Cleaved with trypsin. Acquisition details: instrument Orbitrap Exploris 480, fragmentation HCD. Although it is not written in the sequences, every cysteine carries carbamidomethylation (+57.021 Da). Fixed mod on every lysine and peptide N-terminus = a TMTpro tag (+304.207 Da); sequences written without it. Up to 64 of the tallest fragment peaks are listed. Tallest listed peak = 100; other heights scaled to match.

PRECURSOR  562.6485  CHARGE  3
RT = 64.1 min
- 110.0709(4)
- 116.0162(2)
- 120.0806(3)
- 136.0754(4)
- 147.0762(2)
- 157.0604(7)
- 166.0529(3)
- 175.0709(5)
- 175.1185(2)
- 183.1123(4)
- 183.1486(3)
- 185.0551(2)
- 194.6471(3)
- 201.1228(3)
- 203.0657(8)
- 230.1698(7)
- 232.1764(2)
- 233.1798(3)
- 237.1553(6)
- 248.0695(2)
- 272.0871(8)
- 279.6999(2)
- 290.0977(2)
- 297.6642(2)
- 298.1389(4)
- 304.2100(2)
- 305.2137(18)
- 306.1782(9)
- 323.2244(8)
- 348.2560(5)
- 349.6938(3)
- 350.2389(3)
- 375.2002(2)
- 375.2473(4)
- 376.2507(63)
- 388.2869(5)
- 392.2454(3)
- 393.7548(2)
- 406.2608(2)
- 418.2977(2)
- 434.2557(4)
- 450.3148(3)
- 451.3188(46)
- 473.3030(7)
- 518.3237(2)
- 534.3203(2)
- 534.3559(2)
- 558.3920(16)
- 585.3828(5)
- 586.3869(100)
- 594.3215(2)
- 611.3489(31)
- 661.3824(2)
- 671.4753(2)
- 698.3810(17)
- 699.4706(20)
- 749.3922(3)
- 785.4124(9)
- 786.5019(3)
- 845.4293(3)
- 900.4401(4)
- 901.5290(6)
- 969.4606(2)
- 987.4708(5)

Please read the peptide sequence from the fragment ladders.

Precursor at m/z 562.6485 and 3+, hence neutral mass 1684.924 Da.

y series, read from the C-terminus, beginning at water plus a proton (19.018):
y1 451.3188: +432.3010 = K(+304.21)
y2 611.3489: +160.0301 = C(+57.02)
y3 698.3810: +87.0321 = S
y4 785.4124: +87.0314 = S
y5 900.4401: +115.0277 = D
y6 987.4708: +87.0307 = S
Remaining mass between the last y ion and MH+: 698.46 = a gap that this step does not resolve

Stepping through the b ions from the N-terminus, beginning from a proton (1.007):
b1 376.2507: +375.2434 = A with the terminal +304.21
b2 473.3030: +97.0523 = P
b3 586.3869: +113.0839 = L/I
b4 699.4706: +113.0837 = L/I
b5 786.5019: +87.0313 = S
b6 901.5290: +115.0271 = D

The peptide comes out as APILSDSSCK, calculated mass 1684.932 Da. These steps cannot tell L from I.

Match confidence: 99%
Peaks accounted for: {"147.0762": "internal SS-CO", "157.0604": "internal SS-H2O", "175.0709": "internal SS", "183.1123": "internal LS-H2O", "185.0551": "internal SD-H2O", "201.1228": "internal LS", "203.0657": "internal SD", "248.0695": "internal SC", "272.0871": "internal SDS-H2O", "290.0977": "internal SDS", "297.6642": "y2-NH3²⁺", "305.2137": "intact tag", "306.1782": "y2²⁺", "348.2560": "a1", "349.6938": "y3²⁺", "376.2507": "b1", "451.3188": "y1", "473.3030": "b2", "558.3920": "a3", "586.3869": "b3", "594.3215": "y2-NH3", "611.3489": "y2", "671.4753": "a4", "698.3810": "y3", "699.4706": "b4", "785.4124": "y4", "786.5019": "b5", "900.4401": "y5", "901.5290": "b6", "969.4606": "y6-H2O", "987.4708": "y6"}